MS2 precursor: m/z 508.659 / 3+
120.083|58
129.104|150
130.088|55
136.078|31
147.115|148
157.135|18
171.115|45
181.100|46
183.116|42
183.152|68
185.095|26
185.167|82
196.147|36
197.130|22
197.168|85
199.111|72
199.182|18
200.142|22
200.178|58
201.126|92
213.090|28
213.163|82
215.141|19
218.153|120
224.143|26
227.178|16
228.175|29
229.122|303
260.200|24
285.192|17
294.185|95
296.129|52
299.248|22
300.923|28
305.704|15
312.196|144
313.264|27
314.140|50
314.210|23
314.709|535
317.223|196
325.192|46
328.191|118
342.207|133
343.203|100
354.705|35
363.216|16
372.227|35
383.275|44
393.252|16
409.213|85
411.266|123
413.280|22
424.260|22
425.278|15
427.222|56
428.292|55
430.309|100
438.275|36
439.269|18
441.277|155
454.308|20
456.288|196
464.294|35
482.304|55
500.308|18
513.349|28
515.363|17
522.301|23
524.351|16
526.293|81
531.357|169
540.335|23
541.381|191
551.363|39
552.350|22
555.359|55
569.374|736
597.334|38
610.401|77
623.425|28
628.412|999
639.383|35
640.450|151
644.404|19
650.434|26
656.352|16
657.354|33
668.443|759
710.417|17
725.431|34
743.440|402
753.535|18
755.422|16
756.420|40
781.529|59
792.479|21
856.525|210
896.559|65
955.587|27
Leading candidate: KVDLLVLDPTIVAK
Match confidence: 0.99
Modifications: none
Calculated monoisotopic mass: 1522.9334 Da
Bond coverage: 12 of 13
Neutral mass: 1522.955 Da
Order not fixed by the main ion series: K1-V2
Fragment annotation: 129.104 [y1-H2O+], 130.088 [y1-NH3+], 147.115 [y1+], 171.115 [internal-VA], 181.100 [internal-PT-H2O], 185.095 [internal-DP-CO], 185.167 [internal-LV-CO], 197.130 [internal-TI-H2O], 199.111 [internal-PT], 199.182 [internal-LL-CO], 200.142 [y2-H2O+], 200.178 [a2+], 201.126 [y2-NH3+], 213.090 [internal-DP], 213.163 [internal-LV], 215.141 [internal-TI], 218.153 [y2+], 227.178 [internal-LL], 228.175 [b2+], 229.122 [internal-DL], 285.192 [b5++], 294.185 [internal-PTI-H2O], 296.129 [internal-DPT-H2O], 305.704 [y6-H2O++], 312.196 [internal-PTI], 314.140 [internal-DPT], 314.210 [internal-TIV], 314.709 [y6++], 317.223 [y3+], 325.192 [b3-H2O+], 328.191 [internal-VDL], 342.207 [internal-DLL], 343.203 [b3+], 363.216 [y7-H2O++], 372.227 [y7++], 411.266 [internal-PTIV], 413.280 [y4-NH3+], 427.222 [internal-LDPT], 428.292 [a4+], 430.309 [y4+], 438.275 [b4-H2O+], 441.277 [internal-VDLL], 456.288 [b4+], 482.304 [internal-PTIVA], 513.349 [y5-H2O+], 531.357 [y5+], 541.381 [a5+], 551.363 [b5-H2O+], 552.350 [b5-NH3+], 569.374 [b5+], 610.401 [y6-H2O+], 628.412 [y6+], 640.450 [a6+], 650.434 [b6-H2O+], 668.443 [b6+], 725.431 [y7-H2O+], 743.440 [y7+], 753.535 [a7+], 781.529 [b7+], 856.525 [y8+], 896.559 [b8+], 955.587 [y9+]

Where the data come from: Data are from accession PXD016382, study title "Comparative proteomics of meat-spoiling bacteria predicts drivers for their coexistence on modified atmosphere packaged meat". Conditions of this sample: material: bacterial cells; medium: meat simulation medium; time: exponential growth phase. Proteins were cut into peptides with trypsin. Instrument and fragmentation method: Q Exactive HF-X, HCD.